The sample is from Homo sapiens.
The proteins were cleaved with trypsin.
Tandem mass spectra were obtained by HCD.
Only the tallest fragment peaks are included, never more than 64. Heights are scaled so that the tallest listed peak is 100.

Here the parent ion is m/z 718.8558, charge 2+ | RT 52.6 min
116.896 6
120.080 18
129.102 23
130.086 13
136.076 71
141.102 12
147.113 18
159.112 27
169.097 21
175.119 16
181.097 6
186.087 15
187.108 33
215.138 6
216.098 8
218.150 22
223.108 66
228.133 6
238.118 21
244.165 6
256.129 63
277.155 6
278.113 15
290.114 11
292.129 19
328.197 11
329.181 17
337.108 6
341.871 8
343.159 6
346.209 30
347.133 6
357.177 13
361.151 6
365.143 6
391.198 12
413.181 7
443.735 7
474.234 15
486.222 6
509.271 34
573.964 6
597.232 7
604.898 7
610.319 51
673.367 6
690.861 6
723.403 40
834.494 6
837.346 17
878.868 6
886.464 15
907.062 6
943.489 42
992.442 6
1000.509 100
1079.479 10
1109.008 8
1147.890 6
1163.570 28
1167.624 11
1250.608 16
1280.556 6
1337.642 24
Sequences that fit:
#1 VSSYGGYLTYQAK	very high, 99%
Modified residues: none
Monoisotopic mass: 1435.6983 Da
Backbone bonds with an ion: 12 of 12
From protein: Laminin subunit alpha-3 (LAMA3, Q16787)
Position in protein: 1529-1541
Organism: Homo sapiens
Stretches of unproven order: none
Peak assignments:
116.896 6 unassigned
120.080 18 unassigned
129.102 23 y(1)-H2O+
130.086 13 y(1)-NH3+
136.076 71 Imm-Y
141.102 12 unassigned
147.113 18 y(1)+
159.112 27 a(2)+
169.097 21 b(2)-H2O+
175.119 16 unassigned
181.097 6 unassigned
186.087 15 unassigned
187.108 33 b(2)+
215.138 6 int LT
216.098 8 unassigned
218.150 22 y(2)+
223.108 66 unassigned
228.133 6 unassigned
238.118 21 unassigned
244.165 6 unassigned
256.129 63 b(3)-H2O+
277.155 6 int YL
278.113 15 int YGG
290.114 11 unassigned
292.129 19 int YQ
328.197 11 y(3)-H2O+
329.181 17 y(3)-NH3+
337.108 6 unassigned
341.871 8 unassigned
343.159 6 unassigned
346.209 30 y(3)+
347.133 6 unassigned
357.177 13 unassigned
361.151 6 unassigned
365.143 6 int SYGG
391.198 12 int GGYL
413.181 7 unassigned
443.735 7 y(7)++
474.234 15 unassigned
486.222 6 unassigned
509.271 34 y(4)+
573.964 6 unassigned
597.232 7 unassigned
604.898 7 unassigned
610.319 51 y(5)+
673.367 6 unassigned
690.861 6 unassigned
723.403 40 y(6)+
834.494 6 unassigned
837.346 17 unassigned
878.868 6 unassigned
886.464 15 y(7)+
907.062 6 unassigned
943.489 42 y(8)+
992.442 6 unassigned
1000.509 100 y(9)+
1079.479 10 unassigned
1109.008 8 unassigned
1147.890 6 unassigned
1163.570 28 y(10)+
1167.624 11 unassigned
1250.608 16 y(11)+
1280.556 6 unassigned
1337.642 24 y(12)+